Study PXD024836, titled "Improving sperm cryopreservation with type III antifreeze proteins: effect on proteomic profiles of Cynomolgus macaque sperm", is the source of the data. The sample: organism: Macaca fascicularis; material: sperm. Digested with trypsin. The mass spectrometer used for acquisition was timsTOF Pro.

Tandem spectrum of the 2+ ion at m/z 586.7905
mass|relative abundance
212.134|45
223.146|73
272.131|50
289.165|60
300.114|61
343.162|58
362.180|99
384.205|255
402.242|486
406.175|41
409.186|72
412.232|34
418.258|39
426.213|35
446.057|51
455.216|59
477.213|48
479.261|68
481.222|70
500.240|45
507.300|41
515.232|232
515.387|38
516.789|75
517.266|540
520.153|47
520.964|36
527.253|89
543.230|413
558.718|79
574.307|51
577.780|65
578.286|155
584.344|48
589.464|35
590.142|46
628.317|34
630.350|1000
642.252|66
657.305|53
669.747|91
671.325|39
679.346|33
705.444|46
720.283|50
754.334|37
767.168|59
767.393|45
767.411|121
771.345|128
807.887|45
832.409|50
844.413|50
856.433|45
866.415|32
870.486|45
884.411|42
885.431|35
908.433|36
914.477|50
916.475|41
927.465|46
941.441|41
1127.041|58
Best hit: [-18.0106]-EFFHIDIGGR (prob. 0.65)
Neutral mass: 1171.566 Da
Labelled peaks:
y3-NH3: 272.131
y3: 289.165
y7++: 384.205
y4: 402.242
b3: 406.175
y5-NH3: 500.240
a4: 515.232
y5: 517.266
b4: 543.230
precursor-H2O++: 577.780
precursor-NH3++: 578.286
y6: 630.350
y7: 767.411
b6: 771.345
b7-H2O: 866.415
b7: 884.411
y8: 914.477
b8: 941.441